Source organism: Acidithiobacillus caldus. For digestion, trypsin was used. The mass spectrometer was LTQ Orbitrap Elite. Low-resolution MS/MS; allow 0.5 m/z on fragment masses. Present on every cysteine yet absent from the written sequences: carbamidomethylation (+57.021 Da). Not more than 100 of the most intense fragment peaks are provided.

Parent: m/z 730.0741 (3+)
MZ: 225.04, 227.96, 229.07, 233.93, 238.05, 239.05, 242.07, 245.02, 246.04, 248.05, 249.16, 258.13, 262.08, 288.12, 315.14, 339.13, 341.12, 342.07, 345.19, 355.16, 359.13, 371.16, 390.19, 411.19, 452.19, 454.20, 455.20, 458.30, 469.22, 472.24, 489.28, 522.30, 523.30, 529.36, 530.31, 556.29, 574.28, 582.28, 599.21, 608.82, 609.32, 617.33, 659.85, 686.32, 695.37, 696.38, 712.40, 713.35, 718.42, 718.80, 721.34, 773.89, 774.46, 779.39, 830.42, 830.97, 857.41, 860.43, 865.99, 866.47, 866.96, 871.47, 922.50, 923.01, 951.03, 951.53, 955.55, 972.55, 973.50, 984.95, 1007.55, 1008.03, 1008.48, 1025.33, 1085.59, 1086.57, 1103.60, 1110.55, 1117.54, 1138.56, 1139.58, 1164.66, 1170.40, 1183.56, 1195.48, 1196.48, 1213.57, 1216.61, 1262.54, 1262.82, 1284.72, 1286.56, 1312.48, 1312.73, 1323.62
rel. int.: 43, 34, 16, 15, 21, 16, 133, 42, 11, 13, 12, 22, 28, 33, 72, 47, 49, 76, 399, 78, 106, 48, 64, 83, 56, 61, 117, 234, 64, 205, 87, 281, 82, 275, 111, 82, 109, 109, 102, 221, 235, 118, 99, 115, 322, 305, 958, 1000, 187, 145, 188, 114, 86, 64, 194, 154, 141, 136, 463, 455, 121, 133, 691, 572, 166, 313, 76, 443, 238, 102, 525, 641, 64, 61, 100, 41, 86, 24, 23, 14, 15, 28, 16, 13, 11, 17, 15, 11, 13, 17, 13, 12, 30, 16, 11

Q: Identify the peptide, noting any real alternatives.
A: HTAVIPIAGDQITNDIALGLR
Estimated confidence: very high
Also possible: nothing close

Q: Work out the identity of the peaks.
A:
m/z 288.12: y2
m/z 345.19: y3
m/z 458.30: y4
m/z 522.30: b5
m/z 523.30: b5+i
m/z 529.36: y5
m/z 530.31: y5+i
m/z 609.32: b12²⁺
m/z 659.85: b13²⁺
m/z 773.89: b15²⁺
m/z 830.42: b16²⁺
m/z 857.41: b17-NH3²⁺ or b17-H2O²⁺
m/z 860.43: b9
m/z 865.99: b17²⁺
m/z 871.47: y8
m/z 922.50: b18²⁺
m/z 951.03: b19²⁺
m/z 955.55: y9-NH3
m/z 972.55: y9
m/z 973.50: y9+i
m/z 1008.03: b20²⁺
m/z 1085.59: y10
m/z 1103.60: b11

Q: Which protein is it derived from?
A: Cell division protein FtsA (ftsA, A0A1E7YTM9), residues 227 to 247.